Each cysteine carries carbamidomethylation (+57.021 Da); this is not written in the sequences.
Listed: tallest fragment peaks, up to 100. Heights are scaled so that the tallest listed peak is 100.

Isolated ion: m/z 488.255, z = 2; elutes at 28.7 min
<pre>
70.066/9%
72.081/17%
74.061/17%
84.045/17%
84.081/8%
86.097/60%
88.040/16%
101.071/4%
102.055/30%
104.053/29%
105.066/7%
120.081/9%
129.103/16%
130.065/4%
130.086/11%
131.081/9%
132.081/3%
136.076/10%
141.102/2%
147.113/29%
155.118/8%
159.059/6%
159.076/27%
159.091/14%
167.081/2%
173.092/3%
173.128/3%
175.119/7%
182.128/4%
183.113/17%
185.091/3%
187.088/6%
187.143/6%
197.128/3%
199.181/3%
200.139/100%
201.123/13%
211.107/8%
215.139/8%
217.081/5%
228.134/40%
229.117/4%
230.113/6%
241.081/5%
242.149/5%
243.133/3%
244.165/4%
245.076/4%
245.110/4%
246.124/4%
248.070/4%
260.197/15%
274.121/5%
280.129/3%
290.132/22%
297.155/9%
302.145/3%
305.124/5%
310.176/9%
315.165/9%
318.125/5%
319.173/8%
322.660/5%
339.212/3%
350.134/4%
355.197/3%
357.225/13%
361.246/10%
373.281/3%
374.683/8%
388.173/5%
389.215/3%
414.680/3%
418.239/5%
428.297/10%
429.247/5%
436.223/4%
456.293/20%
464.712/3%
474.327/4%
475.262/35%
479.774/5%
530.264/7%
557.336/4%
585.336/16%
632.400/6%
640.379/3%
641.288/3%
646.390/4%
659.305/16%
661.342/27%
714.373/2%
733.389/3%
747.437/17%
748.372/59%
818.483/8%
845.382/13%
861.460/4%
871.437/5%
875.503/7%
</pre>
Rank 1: NLSWGVSGR
Match probability: 0.99
Next best: none close
PTMs: none | Theoretical neutral mass: 974.4934 Da | Matched intensity: 38% | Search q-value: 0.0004 | Protein: Saccharopine dehydrogenase NADP binding domain-containing protein (PSYICH_LOCUS12956, A0A9P0D3T0) | Residues: 37-45 | Organism: Psylliodes chrysocephalus | Observed mass: 974.495 Da
Fragment assignments: 175.119 is y1 +R, 319.173 is y3 +SG, 418.239 is y4 +V, 475.262 is y5 +G, 661.342 is y6 +W, 748.372 is y7 +S, 861.460 is y8 +L, 228.134 is b2 +NL, 315.165 is b3 +S, 302.145 is y3-NH3, 322.660 is y6-NH3 2+, 211.107 is b2-NH3, 297.155 is b3-H2O, 200.139 is a2, 72.081 is imm(V), 86.097 is imm(L/I), 159.091 is imm(W)

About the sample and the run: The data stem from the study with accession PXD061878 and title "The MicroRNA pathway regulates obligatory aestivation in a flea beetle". The analysed material came from Psylliodes chrysocephalus. Recorded for this sample: material: whole body, adult females (pool of 4). Enzyme used for proteolysis: trypsin. Acquisition: HCD on Q Exactive.